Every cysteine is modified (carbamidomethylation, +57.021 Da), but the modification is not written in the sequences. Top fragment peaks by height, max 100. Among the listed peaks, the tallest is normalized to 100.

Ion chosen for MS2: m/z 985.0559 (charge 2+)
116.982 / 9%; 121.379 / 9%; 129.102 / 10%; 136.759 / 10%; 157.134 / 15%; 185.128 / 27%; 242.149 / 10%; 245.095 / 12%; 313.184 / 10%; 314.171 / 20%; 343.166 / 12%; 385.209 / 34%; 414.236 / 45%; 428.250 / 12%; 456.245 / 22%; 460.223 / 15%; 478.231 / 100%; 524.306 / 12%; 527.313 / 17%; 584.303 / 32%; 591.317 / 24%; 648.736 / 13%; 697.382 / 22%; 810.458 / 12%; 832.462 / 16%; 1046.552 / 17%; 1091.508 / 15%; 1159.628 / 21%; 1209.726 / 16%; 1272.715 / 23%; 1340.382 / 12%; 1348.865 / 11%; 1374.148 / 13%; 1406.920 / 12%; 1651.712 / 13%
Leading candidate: ALEAAQIIIDVLQLPM[+15.9949]SK
Confidence: firm
Mods: oxidation on M16
Molecular formula: C88H153N21O27S
Calculated monoisotopic mass: 1968.0966 Da
Precursor mass error: +0.4 ppm
Matched intensity: 74%
Bond coverage: 11 of 17
Neutral mass: 1968.097 Da
Residues the ladder does not order: A1-L2, D10-V11, L12-Q13, P15-K18
Fragment assignments:
ion	m/z
y1-H2O	129.102
a2	157.134
b2	185.128
int QI	242.149
int PM[+15.9949]	245.095
int AQI	313.184
b3	314.171
b4	385.209
y4-CH4SO	414.236
a5	428.250
b5	456.245
y4-H2O	460.223
y4	478.231
b6	584.303
y5	591.317
b7	697.382
b8	810.458
y7	832.462
y9	1046.552
y10	1159.628
y11	1272.715

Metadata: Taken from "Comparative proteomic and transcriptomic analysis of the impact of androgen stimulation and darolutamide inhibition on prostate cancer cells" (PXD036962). In terms of species, the sample is from Homo sapiens. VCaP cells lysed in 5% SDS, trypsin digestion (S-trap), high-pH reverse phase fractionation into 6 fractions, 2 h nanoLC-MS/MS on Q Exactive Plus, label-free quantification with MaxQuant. Digest: trypsin. Note that the data were acquired on Q Exactive Plus with HCD fragmentation.